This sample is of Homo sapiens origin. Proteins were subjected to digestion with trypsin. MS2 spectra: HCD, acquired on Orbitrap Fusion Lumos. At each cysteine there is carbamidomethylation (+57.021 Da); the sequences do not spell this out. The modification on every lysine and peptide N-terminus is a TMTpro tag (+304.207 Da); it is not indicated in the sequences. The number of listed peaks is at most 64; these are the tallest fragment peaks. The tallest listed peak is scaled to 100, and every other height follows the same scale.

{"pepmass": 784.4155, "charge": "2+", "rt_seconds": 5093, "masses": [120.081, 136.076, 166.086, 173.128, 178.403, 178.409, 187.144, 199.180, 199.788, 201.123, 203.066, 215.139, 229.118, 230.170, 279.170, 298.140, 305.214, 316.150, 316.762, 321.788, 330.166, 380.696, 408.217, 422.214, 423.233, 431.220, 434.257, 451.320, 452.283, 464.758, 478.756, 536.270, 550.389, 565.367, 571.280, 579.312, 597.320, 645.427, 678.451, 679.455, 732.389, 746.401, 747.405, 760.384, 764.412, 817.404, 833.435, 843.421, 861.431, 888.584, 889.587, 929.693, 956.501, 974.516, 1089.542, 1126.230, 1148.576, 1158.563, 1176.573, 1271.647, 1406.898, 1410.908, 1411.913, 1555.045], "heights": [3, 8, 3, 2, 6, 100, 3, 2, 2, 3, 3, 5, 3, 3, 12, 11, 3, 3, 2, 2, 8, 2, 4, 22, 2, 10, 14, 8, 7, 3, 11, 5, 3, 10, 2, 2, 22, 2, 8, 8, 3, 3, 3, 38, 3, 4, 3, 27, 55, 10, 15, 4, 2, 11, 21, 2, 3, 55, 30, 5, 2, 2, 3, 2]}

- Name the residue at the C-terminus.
  That is phenylalanine (F).

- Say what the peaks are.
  [(166.086, "y1"), (279.170, "y2"), (434.257, "b1"), (597.320, "b2"), (760.384, "b3"), (861.431, "b4"), (974.516, "b5"), (1089.542, "b6"), (1176.573, "b7"), (579.312, "b2-H2O"), (843.421, "b4-H2O"), (956.501, "b5-H2O"), (1158.563, "b7-H2O"), (1271.647, "b8-H2O"), (732.389, "a3"), (833.435, "a4"), (1148.576, "a7"), (173.128, "int SI-CO"), (187.144, "int TL-CO"), (201.123, "int SI"), (203.066, "int DS"), (215.139, "int TL"), (229.118, "int LD"), (298.140, "int LDS-H2O"), (316.150, "int LDS"), (330.166, "int TLD"), (120.081, "immonium F"), (136.076, "immonium Y"), (305.214, "intact tag")]

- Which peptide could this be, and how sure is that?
  EYYTLDSILF, 0.99